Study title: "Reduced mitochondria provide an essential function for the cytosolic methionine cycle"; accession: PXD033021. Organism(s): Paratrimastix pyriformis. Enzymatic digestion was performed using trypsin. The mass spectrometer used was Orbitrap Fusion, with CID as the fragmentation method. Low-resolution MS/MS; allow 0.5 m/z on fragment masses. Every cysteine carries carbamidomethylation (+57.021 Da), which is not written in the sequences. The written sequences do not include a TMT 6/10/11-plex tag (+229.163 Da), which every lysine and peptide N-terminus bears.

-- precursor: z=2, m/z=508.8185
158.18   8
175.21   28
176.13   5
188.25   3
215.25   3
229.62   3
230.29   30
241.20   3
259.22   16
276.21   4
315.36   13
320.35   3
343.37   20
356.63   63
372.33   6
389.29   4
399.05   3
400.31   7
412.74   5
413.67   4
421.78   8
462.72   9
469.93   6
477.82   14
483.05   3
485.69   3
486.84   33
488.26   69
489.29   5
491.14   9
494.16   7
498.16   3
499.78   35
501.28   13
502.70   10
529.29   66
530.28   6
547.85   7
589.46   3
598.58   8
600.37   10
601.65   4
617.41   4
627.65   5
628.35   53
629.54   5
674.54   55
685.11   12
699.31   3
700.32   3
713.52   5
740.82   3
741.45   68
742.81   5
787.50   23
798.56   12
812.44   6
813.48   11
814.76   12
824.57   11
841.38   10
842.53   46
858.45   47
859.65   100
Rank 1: LGEVLTR (confident)
Modified residues: only the fixed ones
Elemental formula: C42[13C]4H82N11[15N]O13
Calculated monoisotopic mass: 1015.6229 Da
Matched intensity: 51%
Bonds covered: 6 of 6
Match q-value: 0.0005
Measured neutral mass: 1015.622 Da
Order not fixed by the main ion series: none
Matched peaks: y1 175.21, y2 276.21, y3 389.29, y4 488.26, y5 617.41, y6 674.54, b1 343.37, b2 400.31, b3 529.29, b4 628.35, b5 741.45, b6 842.53, y1-17 158.18, y2-17 259.22, b6-18 824.57, a1 315.36, a3 501.28, y5-17 or a4 600.37, precursor-18^2 499.78, y4 M+1 489.29, b3 M+1 530.28, b4 M+1 629.54